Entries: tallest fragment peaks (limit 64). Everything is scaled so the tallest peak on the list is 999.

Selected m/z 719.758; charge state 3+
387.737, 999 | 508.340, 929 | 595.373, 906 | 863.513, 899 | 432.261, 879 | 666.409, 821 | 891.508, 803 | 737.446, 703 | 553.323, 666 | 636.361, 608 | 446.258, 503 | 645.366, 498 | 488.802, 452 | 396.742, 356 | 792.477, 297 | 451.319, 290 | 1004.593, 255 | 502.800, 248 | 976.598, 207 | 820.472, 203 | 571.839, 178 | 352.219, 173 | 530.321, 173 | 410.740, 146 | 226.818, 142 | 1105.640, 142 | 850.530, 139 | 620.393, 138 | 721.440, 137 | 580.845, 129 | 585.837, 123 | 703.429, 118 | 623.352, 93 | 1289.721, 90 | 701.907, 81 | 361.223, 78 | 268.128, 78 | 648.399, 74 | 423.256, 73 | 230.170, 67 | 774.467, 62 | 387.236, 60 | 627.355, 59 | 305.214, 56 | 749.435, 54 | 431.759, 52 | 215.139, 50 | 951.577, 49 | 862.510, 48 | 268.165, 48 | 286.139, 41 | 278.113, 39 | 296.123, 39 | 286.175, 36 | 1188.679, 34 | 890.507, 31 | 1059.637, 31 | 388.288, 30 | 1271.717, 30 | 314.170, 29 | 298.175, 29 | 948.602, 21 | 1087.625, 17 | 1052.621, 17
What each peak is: 451.319 (y1) | 508.340 (y2) | 595.373 (y3) | 666.409 (y4) | 737.446 (y5) | 850.530 (y6) | 951.577 (y7) | 1052.621 (y8) | 620.393 (b3) | 721.440 (b4) | 792.477 (b5) | 863.513 (b6) | 976.598 (b7) | 1105.640 (b8) | 648.399 (y4-H2O) | 703.429 (b4-H2O) | 774.467 (b5-H2O) | 1087.625 (b8-H2O) | 1188.679 (b9-H2O) | 1289.721 (b10-H2O) | 948.602 (a7) | 215.139 (internal TL) | 268.165 (internal LTA-H2O) | 286.175 (internal LTA) | 314.170 (internal AIT(+27.99)) | 305.214 (cleaved tag)
Sequence: (+304.21)-TTLTAAIT(+27.99)TTLAASGK(+304.21) - 85%; alternatively another sequence or form - 15%
Modified residues: a TMTpro tag on the N-terminus, formylation on T8 and a TMTpro tag on K16 | Calculated monoisotopic mass: 2156.2549 Da | Protein match: Elongation factor Tu (tuf, Q6MJ00) | Protein positions: 26-41 | Organism: Bdellovibrio bacteriovorus | Precursor neutral mass: 2156.252 Da | Residues whose order the peaks leave open: T1-L3

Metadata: Proteolytic enzyme: trypsin. Mass spectrometer used: Orbitrap Fusion Lumos.